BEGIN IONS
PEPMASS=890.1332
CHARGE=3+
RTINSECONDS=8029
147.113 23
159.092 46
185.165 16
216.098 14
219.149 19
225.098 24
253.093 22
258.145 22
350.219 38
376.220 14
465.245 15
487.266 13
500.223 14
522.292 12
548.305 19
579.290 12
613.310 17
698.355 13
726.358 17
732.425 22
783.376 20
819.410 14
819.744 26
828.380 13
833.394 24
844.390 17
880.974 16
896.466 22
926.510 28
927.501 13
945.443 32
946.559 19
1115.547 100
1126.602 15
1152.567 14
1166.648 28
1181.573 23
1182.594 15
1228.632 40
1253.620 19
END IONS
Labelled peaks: 147.113 (y1), 376.220 (y3), 548.305 (y5), 732.425 (y7), 926.510 (y8), 1228.632 (y22++), 819.410 (y22+++), 350.219 (b3), 465.245 (b4), 579.290 (b5), 726.358 (b6), 783.376 (b7), 896.466 (b8), 258.145 (y2-NH3), 185.165 (a2), 819.744 (y22+++ isotope)
Possible sequences: {"VIHDNFGIVEGLM(ox)TTVH(cam)AITATQK": "moderate"}
Measured neutral mass: 2667.378 Da

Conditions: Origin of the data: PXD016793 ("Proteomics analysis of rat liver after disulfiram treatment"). The sample is from Rattus norvegicus. Sample details: strain: Sprague-Dawley; material: liver; treatment: none (standard diet alone); dose: 0 mg/kg body weight; medium: standard diet; time: 12 weeks. The peptides result from digestion with trypsin. Note that the data were acquired on Q Exactive with HCD fragmentation.